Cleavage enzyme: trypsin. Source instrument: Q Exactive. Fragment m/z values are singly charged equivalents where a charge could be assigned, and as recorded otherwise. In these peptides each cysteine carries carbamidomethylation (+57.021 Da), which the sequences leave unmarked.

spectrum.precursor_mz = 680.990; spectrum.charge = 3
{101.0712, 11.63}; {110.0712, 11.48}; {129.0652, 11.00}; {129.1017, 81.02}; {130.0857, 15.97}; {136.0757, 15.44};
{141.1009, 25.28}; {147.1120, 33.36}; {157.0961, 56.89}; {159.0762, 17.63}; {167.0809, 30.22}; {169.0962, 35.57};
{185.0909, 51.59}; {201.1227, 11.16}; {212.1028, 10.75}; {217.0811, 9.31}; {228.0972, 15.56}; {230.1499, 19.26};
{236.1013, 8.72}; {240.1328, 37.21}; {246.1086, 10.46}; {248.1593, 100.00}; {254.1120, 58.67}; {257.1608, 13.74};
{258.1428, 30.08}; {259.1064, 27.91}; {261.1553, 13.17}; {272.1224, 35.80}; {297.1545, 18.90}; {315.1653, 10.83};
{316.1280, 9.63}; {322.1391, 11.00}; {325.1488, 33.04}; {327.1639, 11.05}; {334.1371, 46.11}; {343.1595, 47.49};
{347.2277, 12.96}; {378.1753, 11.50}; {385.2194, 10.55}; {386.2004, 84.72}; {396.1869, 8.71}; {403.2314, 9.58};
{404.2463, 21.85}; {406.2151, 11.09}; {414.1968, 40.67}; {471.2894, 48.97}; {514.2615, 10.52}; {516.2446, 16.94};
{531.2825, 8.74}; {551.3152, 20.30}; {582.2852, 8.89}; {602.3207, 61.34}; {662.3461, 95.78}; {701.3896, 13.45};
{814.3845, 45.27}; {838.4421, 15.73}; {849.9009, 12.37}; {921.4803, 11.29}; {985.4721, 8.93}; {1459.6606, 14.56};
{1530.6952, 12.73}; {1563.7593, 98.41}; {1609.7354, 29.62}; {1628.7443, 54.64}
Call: PSSAAPAAGSMQM[Oxidation]HVAQQQK (leaning, 70%); else PSSAAPAAGSM[Oxidation]QMHVAQQQK (doubtful, 30%)
Localization is not certain.
Precursor neutral mass: 2039.948 Da
Ion assignments, taking the likeliest candidate:
immonium Q	101.07
immonium H	110.07
internal AG	129.07
y1-H2O+	129.10
y1-NH3+	130.09
internal AP-CO	141.10
y1+	147.11
a2+	157.10
internal SA	159.08
b2-H2O+	167.08
internal AP	169.10
b2+	185.09
internal SSA-H2O	228.10
internal AAP	240.13
internal SSA	246.11
b3-H2O+	254.11
y2-H2O+	257.16
y2-NH3+	258.14
b3+	272.12
internal PAAG	297.15
a4+	315.17
b4-H2O+	325.15
internal SAAP	327.16
b4+	343.16
y3-H2O+	385.22
y3-NH3+	386.20
b5-H2O+	396.19
y3+	403.23
b5+	414.20
y4-NH3+	514.26
y4+	531.28
b7+	582.29
y5+	602.32
y6+	701.39
y15++	814.38
y7+	838.44
y16++	849.90
y8-CH4SO+	921.48
y8+	985.47
y13+	1459.66
y14+	1530.70
y15-CH4SO+	1563.76
y15-H2O+	1609.74